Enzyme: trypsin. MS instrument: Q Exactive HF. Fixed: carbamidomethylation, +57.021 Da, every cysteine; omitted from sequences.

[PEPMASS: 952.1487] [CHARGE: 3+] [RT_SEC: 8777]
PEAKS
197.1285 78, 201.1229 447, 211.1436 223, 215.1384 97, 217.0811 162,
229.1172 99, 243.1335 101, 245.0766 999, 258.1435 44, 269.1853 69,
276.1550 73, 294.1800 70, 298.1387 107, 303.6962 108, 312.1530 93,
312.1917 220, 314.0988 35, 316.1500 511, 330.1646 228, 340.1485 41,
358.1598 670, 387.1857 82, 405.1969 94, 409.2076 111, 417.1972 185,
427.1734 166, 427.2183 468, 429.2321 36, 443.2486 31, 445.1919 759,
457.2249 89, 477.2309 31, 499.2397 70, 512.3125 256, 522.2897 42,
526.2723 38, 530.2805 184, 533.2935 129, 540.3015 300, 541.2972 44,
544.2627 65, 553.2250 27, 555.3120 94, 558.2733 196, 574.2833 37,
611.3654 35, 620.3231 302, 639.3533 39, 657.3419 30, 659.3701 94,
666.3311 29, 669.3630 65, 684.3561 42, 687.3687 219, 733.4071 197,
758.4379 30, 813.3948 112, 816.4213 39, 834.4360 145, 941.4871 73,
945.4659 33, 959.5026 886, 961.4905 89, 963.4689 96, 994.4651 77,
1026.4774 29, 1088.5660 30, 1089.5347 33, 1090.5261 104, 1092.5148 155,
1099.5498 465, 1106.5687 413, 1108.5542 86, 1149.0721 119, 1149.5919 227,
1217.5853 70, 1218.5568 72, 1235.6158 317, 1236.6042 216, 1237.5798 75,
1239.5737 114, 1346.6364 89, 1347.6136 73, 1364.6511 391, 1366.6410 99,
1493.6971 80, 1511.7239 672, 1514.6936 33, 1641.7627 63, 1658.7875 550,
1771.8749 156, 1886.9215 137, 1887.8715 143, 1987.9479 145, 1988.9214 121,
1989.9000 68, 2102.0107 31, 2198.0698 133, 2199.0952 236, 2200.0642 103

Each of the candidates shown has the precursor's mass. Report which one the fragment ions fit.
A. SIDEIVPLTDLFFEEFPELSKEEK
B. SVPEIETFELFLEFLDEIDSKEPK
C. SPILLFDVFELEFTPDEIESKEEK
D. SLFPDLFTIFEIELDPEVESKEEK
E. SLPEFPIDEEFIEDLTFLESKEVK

SIDEIVPLTDLFFEEFPELSKEEK, candidate A. Counting the matched b and y ions gives 21 for A, 1 for B, 5 for C, 5 for D and 3 for E.

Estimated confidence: 0.99
Marked peaks: 197.1285 is int(VP), 201.1229 is b2, 211.1436 is int(PL), 215.1384 is int(LT), 217.0811 is int(TD), 229.1172 is int(ID), 243.1335 is int(EI), 245.0766 is int(DE), 258.1435 is y2-H2O, 276.1550 is y2, 294.1800 is int(PLT-H2O), 298.1387 is b3-H2O, 312.1530 is int(LTD-H2O), 312.1917 is int(PLT), 316.1500 is b3, 330.1646 is int(LTD), 340.1485 is int(IDE-H2O), 358.1598 is int(IDE), 387.1857 is y3-H2O, 405.1969 is y3, 417.1972 is a4, 427.2183 is int(PLTD), 443.2486 is int(LTDL), 445.1919 is b4, 457.2249 is int(DEIV), 477.2309 is int(TDLF), 530.2805 is a5, 533.2935 is y4, 540.3015 is int(PLTDL), 553.2250 is int(FFEE), 555.3120 is int(PELSK), 558.2733 is b5, 620.3231 is y5, 657.3419 is b6, 684.3561 is int(PELSKE), 687.3687 is int(PLTDLF), 733.4071 is y6, 941.4871 is y8-H2O, 959.5026 is y8, 1088.5660 is y9-H2O, 1089.5347 is y9-NH3, 1099.5498 is y18++, 1106.5687 is y9, 1149.0721 is y19++, 1235.6158 is y10, 1346.6364 is y11-H2O, 1364.6511 is y11, 1493.6971 is y12-H2O, 1511.7239 is y12, 1641.7627 is y13-NH3, 1658.7875 is y13, 1771.8749 is y14, 1987.9479 is y16, 2198.0698 is y18